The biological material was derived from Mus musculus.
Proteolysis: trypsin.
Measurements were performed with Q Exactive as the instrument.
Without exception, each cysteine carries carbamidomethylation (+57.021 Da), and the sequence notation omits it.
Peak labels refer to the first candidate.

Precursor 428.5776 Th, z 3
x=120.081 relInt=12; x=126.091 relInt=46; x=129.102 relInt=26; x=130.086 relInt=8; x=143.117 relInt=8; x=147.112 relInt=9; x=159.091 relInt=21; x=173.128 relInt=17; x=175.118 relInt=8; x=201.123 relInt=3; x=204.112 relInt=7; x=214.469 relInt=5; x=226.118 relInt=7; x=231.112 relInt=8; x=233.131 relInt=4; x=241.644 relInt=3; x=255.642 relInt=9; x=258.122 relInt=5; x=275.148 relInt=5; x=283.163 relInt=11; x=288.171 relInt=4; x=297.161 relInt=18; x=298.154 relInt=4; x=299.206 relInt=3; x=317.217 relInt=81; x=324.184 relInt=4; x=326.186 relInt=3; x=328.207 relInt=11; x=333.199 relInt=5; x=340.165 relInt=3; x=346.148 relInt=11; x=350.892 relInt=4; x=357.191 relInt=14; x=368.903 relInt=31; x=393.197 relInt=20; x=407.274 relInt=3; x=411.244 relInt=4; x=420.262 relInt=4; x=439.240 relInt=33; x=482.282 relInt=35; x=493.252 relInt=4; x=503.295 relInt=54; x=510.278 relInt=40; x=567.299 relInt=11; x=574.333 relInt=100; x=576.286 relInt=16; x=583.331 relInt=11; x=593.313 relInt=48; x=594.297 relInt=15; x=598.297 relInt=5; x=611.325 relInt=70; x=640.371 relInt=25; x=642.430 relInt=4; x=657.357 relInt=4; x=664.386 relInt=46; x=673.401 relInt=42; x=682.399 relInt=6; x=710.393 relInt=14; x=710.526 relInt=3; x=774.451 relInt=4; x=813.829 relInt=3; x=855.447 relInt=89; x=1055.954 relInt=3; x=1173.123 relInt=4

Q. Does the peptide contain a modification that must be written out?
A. Yes. Modification list: acetylation on K10.

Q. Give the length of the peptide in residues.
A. 11 residues.

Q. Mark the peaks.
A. 126.091 (immonium K(ac)-NH3) | 129.102 (y_1-H2O) | 130.086 (y_1-NH3) | 143.117 (immonium K(ac)) | 147.112 (y_1) | 159.091 (immonium W) | 173.128 (TV-CO internal) | 201.123 (TV internal) | 226.118 (PQ internal) | 255.642 (b_5²⁺) | 258.122 (AW internal) | 297.161 (b_6-H2O²⁺) | 299.206 (y_2-H2O) | 317.217 (y_2) | 357.191 (WK(ac) internal) | 411.244 (a_4) | 439.240 (b_4) | 482.282 (a_5) | 493.252 (b_5-NH3) | 503.295 (y_3) | 510.278 (b_5) | 574.333 (y_4) | 583.331 (a_6) | 593.313 (b_6-H2O) | 594.297 (b_6-NH3) | 611.325 (b_6) | 673.401 (y_5) | 682.399 (a_7) | 710.393 (b_7) | 774.451 (y_6)

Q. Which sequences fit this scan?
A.
1) GRPQATVAWK(ac)K	99%

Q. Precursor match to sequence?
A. Calc. m/z 428.5788, error -2.8 ppm.